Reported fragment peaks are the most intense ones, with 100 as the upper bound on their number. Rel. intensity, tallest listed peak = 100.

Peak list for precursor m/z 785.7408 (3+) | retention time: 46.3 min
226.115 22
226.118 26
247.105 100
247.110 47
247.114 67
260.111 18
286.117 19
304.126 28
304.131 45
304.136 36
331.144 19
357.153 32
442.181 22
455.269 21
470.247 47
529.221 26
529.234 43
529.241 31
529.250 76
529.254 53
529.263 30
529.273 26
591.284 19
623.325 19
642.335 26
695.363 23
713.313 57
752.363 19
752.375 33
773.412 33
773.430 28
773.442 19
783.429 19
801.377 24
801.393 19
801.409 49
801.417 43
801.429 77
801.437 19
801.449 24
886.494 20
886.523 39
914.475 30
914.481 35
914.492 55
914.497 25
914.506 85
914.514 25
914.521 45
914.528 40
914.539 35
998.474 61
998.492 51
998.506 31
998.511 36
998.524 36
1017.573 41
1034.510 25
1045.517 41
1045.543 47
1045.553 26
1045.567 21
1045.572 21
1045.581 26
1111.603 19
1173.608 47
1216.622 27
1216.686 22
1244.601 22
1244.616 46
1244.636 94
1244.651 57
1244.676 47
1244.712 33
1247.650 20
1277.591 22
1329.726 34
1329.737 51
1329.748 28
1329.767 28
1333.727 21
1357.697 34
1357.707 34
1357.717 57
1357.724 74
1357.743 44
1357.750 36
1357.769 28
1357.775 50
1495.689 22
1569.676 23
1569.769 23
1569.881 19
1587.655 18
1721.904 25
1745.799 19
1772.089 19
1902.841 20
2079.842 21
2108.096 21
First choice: MRMATPLLMQALPMGALPQGPM [secure, 99%]
Molecular formula: C102H175N27O26S5; Theoretical neutral mass: 2354.1805 Da; Error: +8.5 ppm; Share of listed intensity explained: 19%; Cleavages seen: 11 of 21; Measured neutral mass: 2354.201 Da
Peaks accounted for: y2 at 247.110; y3 at 304.131; y5 at 529.241; b5 at 591.284; y6 at 642.335; a7 at 773.412; b7-H2O at 783.429; b7 at 801.409; a8 at 886.494; b8 at 914.497; y10 at 998.474; b9 at 1045.543; y11 at 1111.603; b10 at 1173.608; b11 at 1244.636; a12 at 1329.726; b12 at 1357.717

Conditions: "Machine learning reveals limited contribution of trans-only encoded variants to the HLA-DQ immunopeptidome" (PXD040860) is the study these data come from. The biological source of the sample is Homo sapiens. Sample conditions: run type: fraction series; strain: IHW09023; material: HLA-homozygous B lymphoblastoid cells; medium: RPMI with 15% fetal bovine serum and sodium pyruvate; extract: HLA-DQ-bound peptides (SPVL3 antibody affinity eluate); fraction: RP-HPLC fraction 27. The peptides under study were measured in the absence of a protease digestion step. Spectra were acquired on TripleTOF 5600.